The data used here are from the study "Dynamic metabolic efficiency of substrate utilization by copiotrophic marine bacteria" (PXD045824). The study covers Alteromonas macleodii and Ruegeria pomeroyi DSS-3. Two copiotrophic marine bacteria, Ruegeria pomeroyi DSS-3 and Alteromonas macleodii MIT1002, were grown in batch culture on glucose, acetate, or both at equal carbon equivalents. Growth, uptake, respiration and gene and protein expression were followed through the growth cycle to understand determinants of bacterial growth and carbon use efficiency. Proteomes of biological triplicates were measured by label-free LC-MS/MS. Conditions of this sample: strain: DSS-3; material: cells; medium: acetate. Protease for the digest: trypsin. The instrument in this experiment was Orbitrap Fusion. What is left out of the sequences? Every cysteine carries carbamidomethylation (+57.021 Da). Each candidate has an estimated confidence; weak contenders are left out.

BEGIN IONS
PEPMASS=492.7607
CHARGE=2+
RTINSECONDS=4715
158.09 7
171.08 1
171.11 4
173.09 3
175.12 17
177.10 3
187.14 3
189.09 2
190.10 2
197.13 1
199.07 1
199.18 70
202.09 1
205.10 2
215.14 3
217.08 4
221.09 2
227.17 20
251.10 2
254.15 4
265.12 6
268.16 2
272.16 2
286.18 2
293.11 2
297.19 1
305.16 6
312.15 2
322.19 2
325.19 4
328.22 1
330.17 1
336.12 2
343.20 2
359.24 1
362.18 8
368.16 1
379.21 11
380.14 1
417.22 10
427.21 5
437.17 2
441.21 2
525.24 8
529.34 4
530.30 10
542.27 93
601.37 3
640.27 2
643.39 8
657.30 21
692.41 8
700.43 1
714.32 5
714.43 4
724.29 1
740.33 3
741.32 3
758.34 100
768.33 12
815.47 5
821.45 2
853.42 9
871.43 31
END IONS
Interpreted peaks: 175.12 [y1], 322.19 [y2], 379.21 [y3], 542.27 [y4], 657.30 [y5], 758.34 [y6], 871.43 [y7], 227.17 [b2], 328.22 [b3], 158.09 [y1-NH3], 305.16 [y2-NH3], 362.18 [y3-NH3], 525.24 [y4-NH3], 640.27 [y5-NH3], 740.33 [y6-H2O], 741.32 [y6-NH3], 853.42 [y7-H2O], 427.21 [y7-H2O++], 199.18 [a2], 177.10 [internal-GF-CO], 187.14 [internal-LT-CO], 189.09 [internal-TD-CO], 197.13 [internal-LT-H2O], 199.07 [internal-TD-H2O], 205.10 [internal-GF], 215.14 [internal-LT], 217.08 [internal-TD], 221.09 [internal-YG], 312.15 [internal-LTD-H2O], 330.17 [internal-LTD], 336.12 [internal-DYG], 368.16 [internal-YGF], 380.14 [internal-TDY], 437.17 [internal-TDYG]
First choice: ILTDYGFR
Reliability: 99%
PTMs: none | Chemical formula: C46H69N11O13 | Calculated monoisotopic mass: 983.5076 Da | Explained intensity: 80% | Cleavages seen: 7 of 7 | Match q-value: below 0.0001 | Protein match: NADH-quinone oxidoreductase subunit C (nuoC, Q5LPR5) | Order not fixed by the main ion series: none
Likely also present: GITALIGNAR (2+), giving 171.11 [b2], 272.16 [b3], 417.22 [y4], 530.30 [y5], 643.39 [y6], 714.43 [y7], 815.47 [y8]